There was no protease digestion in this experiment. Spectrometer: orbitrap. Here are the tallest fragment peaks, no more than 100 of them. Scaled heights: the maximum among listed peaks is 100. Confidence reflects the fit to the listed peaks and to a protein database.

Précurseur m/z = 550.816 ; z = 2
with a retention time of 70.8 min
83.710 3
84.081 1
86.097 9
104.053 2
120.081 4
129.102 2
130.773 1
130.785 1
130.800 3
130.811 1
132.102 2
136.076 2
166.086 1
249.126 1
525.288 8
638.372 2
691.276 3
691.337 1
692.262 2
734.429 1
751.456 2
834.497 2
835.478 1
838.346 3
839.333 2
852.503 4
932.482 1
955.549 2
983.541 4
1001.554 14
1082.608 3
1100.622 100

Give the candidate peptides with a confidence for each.
RRPDLLTMV (confidence 0.99)

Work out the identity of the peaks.
86.097: imm(L/I), 104.053: imm(M), 249.126: y2, 525.288: b4, 638.372: b5, 734.429: b6-NH3, 751.456: b6, 834.497: b7-H2O, 835.478: b7-NH3, 852.503: b7, 955.549: a8, 983.541: b8, 1100.622: precursor

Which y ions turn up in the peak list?
y2.